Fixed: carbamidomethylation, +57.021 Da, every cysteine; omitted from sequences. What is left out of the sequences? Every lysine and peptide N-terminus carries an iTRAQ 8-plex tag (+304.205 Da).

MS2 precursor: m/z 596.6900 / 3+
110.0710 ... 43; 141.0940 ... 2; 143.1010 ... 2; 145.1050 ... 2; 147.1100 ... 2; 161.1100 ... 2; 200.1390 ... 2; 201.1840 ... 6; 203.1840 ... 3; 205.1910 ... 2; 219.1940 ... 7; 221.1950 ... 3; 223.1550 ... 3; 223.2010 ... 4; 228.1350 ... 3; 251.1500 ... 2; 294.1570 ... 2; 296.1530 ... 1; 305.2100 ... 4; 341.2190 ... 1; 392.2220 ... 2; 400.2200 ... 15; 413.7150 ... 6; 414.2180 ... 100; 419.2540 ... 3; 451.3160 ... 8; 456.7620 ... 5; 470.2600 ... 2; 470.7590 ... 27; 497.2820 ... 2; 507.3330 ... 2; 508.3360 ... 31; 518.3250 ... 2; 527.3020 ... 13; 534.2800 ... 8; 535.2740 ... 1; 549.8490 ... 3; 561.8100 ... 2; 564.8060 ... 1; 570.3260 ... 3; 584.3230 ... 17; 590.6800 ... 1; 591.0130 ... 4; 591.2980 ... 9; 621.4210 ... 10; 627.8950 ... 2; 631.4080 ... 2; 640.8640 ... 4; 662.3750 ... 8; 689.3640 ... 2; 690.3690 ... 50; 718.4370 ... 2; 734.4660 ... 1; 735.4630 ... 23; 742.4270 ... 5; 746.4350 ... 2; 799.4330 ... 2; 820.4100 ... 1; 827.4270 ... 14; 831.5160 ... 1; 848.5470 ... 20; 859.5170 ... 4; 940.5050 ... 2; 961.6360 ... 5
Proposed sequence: NDGVHILNIGK
Probability correct: 0.99
Other possibilities: none
Molecular formula: C65[13C]14H134N22[15N]2O22; Cleavages seen: 10 of 10; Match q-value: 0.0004; Protein: 40S ribosomal protein SA (PTTT1_LOCUS25062, A0A8J9T479); Residues: 46-56; Species: Phaeodactylum tricornutum; Measured neutral mass: 1787.048 Da
Matched peaks:
110.0710 ... 43 (immonium H); 141.0940 ... 2 (unknown); 143.1010 ... 2 (unknown); 145.1050 ... 2 (unknown); 147.1100 ... 2 (unknown); 161.1100 ... 2 (unknown); 200.1390 ... 2 (internal-LN-CO); 201.1840 ... 6 (unknown); 203.1840 ... 3 (unknown); 205.1910 ... 2 (unknown); 219.1940 ... 7 (unknown); 221.1950 ... 3 (unknown); 223.1550 ... 3 (internal-HI-CO); 223.2010 ... 4 (unknown); 228.1350 ... 3 (internal-LN); 251.1500 ... 2 (internal-HI); 294.1570 ... 2 (internal-GVH); 296.1530 ... 1 (unknown); 305.2100 ... 4 (intact tag); 341.2190 ... 1 (internal-ILN); 392.2220 ... 2 (unknown); 400.2200 ... 15 (unknown); 413.7150 ... 6 (unknown); 414.2180 ... 100 (b5++); 419.2540 ... 3 (b1); 451.3160 ... 8 (y1); 456.7620 ... 5 (unknown); 470.2600 ... 2 (unknown); 470.7590 ... 27 (b6++); 497.2820 ... 2 (unknown); 507.3330 ... 2 (unknown); 508.3360 ... 31 (y2); 518.3250 ... 2 (unknown); 527.3020 ... 13 (b7++); 534.2800 ... 8 (b2); 535.2740 ... 1 (unknown); 549.8490 ... 3 (y7++); 561.8100 ... 2 (unknown); 564.8060 ... 1 (unknown); 570.3260 ... 3 (unknown); 584.3230 ... 17 (b8++); 590.6800 ... 1 (precursor-H2O+++); 591.0130 ... 4 (precursor-NH3+++); 591.2980 ... 9 (b3); 621.4210 ... 10 (y3); 627.8950 ... 2 (y9++); 631.4080 ... 2 (unknown); 640.8640 ... 4 (b9++); 662.3750 ... 8 (a4); 689.3640 ... 2 (unknown); 690.3690 ... 50 (b4); 718.4370 ... 2 (y4-NH3); 734.4660 ... 1 (unknown); 735.4630 ... 23 (y4); 742.4270 ... 5 (unknown); 746.4350 ... 2 (unknown); 799.4330 ... 2 (a5); 820.4100 ... 1 (unknown); 827.4270 ... 14 (b5); 831.5160 ... 1 (y5-NH3); 848.5470 ... 20 (y5); 859.5170 ... 4 (unknown); 940.5050 ... 2 (b6); 961.6360 ... 5 (y6)

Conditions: Organism of origin: Phaeodactylum tricornutum. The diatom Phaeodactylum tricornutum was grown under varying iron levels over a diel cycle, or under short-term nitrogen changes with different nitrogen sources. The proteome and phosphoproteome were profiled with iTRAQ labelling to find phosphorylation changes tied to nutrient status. Sample conditions: material: cells. Digestion was done with trypsin. Data were collected on LTQ Orbitrap Velos.